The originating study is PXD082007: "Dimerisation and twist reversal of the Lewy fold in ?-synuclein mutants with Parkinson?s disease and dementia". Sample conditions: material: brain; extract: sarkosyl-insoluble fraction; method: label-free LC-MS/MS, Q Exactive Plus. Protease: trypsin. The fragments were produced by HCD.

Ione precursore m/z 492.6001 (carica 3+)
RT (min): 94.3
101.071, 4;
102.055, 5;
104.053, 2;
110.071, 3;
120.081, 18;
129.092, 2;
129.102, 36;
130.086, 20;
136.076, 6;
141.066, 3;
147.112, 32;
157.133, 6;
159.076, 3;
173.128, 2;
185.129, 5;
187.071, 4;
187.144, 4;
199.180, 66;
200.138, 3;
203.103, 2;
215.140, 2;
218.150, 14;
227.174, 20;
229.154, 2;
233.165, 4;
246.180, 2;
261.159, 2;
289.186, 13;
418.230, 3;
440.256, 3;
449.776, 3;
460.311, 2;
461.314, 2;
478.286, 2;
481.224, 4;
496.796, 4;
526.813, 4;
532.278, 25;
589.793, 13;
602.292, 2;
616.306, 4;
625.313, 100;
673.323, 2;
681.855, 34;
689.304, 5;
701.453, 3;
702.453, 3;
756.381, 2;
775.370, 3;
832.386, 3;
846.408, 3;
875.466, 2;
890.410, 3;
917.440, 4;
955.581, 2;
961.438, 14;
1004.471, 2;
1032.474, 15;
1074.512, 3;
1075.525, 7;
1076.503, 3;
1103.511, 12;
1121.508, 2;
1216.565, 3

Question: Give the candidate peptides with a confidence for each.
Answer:
  LLADSTARMVEAAK (prob. 0.99)

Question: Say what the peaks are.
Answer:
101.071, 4 unassigned;
102.055, 5 imm. E;
104.053, 2 imm. M;
110.071, 3 unassigned;
120.081, 18 unassigned;
129.092, 2 unassigned;
129.102, 36 y1-H2O;
130.086, 20 y1-NH3;
136.076, 6 unassigned;
141.066, 3 unassigned;
147.112, 32 y1;
157.133, 6 internal LA-CO;
159.076, 3 internal AD-CO;
173.128, 2 unassigned;
185.129, 5 internal LA;
187.071, 4 internal AD;
187.144, 4 unassigned;
199.180, 66 a2;
200.138, 3 y2-H2O;
203.103, 2 unassigned;
215.140, 2 unassigned;
218.150, 14 y2;
227.174, 20 b2;
229.154, 2 unassigned;
233.165, 4 unassigned;
246.180, 2 unassigned;
261.159, 2 unassigned;
289.186, 13 y3;
418.230, 3 y4;
440.256, 3 unassigned;
449.776, 3 unassigned;
460.311, 2 unassigned;
461.314, 2 unassigned;
478.286, 2 unassigned;
481.224, 4 unassigned;
496.796, 4 unassigned;
526.813, 4 unassigned;
532.278, 25 y10++;
589.793, 13 y11++;
602.292, 2 unassigned;
616.306, 4 y12-H2O++;
625.313, 100 y12++;
673.323, 2 unassigned;
681.855, 34 y13++;
689.304, 5 unassigned;
701.453, 3 unassigned;
702.453, 3 unassigned;
756.381, 2 unassigned;
775.370, 3 unassigned;
832.386, 3 unassigned;
846.408, 3 unassigned;
875.466, 2 y8;
890.410, 3 unassigned;
917.440, 4 unassigned;
955.581, 2 unassigned;
961.438, 14 unassigned;
1004.471, 2 unassigned;
1032.474, 15 unassigned;
1074.512, 3 unassigned;
1075.525, 7 unassigned;
1076.503, 3 unassigned;
1103.511, 12 unassigned;
1121.508, 2 unassigned;
1216.565, 3 unassigned

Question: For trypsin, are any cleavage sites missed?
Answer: The number of missed sites is 1: after R8.

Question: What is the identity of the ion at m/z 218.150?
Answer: m/z 218.150 is labelled y2, which refers to the last 2 residues (AK), charge 1+.